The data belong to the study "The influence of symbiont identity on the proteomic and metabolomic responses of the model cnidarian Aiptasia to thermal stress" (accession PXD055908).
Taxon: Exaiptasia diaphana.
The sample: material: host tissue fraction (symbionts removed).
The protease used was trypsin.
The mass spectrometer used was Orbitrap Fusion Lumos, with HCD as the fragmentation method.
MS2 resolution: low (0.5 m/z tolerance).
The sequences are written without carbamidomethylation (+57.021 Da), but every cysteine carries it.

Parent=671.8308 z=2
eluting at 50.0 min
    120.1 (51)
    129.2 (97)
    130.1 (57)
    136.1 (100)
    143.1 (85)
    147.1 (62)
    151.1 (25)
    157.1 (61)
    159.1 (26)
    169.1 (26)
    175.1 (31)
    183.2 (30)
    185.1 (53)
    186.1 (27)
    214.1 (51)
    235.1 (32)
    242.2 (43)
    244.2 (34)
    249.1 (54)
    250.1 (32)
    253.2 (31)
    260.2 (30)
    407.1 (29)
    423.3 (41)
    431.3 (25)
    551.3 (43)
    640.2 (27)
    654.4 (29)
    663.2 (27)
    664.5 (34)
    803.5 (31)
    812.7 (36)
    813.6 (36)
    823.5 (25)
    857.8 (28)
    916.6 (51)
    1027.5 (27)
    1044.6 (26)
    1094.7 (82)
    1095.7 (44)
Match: TM[Oxidation]SDDLIQYIK
Chance of being right: 99%
Molecular formula: C58H95N13O21S | Error: -1.2 ppm | Explained intensity: 38% | Cleavages seen: 6 of 10 | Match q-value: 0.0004 | Protein: Adenylyl cyclase-associated protein (A0A913XY35) | Location: 156-166 | Organism: Exaiptasia diaphana | Precursor neutral mass: 1341.647 Da
Peak annotations: y1 = 147.1 | y2 = 260.2 | y3 = 423.3 | y4 = 551.3 | y5 = 664.5 | y9 = 1094.7 | b2 = 249.1 | y1-H2O = 129.2 | y2-H2O = 242.2 | immonium Y = 136.1 | y9 isotope = 1095.7